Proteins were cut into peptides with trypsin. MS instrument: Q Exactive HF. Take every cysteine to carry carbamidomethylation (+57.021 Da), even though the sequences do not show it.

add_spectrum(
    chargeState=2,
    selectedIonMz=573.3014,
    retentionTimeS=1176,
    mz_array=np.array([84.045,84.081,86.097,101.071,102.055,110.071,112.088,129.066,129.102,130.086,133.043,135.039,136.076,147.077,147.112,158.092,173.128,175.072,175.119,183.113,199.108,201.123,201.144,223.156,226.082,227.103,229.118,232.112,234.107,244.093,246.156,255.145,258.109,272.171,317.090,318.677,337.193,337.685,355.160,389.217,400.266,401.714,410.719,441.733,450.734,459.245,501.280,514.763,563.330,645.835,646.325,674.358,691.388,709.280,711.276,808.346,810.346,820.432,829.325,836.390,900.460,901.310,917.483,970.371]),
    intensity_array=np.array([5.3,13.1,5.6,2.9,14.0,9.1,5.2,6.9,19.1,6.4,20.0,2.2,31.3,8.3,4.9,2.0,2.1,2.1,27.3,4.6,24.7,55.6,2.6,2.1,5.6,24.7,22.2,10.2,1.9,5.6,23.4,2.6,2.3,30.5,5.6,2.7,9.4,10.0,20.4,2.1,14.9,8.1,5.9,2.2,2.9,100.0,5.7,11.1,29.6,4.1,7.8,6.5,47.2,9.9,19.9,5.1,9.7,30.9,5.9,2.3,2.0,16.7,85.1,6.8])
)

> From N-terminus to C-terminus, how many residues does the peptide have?
Residue count: 9.

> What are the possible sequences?
VEPEQYKPR, near certain, 99%

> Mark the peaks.
175.119 is y1 | 272.171 is y2 | 400.266 is y3 | 563.330 is y4 | 691.388 is y5 | 820.432 is y6 | 410.719 is y6²⁺ | 917.483 is y7 | 459.245 is y7²⁺ | 229.118 is b2 | 158.092 is y1-NH3 | 255.145 is y2-NH3 | 674.358 is y5-NH3 | 337.685 is y5-NH3²⁺ | 401.714 is y6-H2O²⁺ | 900.460 is y7-NH3 | 450.734 is y7-NH3²⁺ | 514.763 is y8-H2O²⁺ | 201.123 is a2 | 199.108 is int EP-CO | 227.103 is int EP | 258.109 is int EQ | 355.160 is int PEQ | 389.217 is int YKP | 84.045 is immonium E-H2O | 84.081 is immonium K-NH3 | 101.071 is immonium Q | 102.055 is immonium E | 112.088 is immonium R-NH3 | 136.076 is immonium Y

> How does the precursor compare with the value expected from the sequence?
Calculation gives m/z 573.3011, hence an error of +0.5 ppm.

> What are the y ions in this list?
y1, y2, y3, y4, y5, y6 and y7.

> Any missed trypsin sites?
The peptide contains none.

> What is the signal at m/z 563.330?
Peak at m/z 563.330, assigned y4: the last 4 residues (YKPR), charge 1+.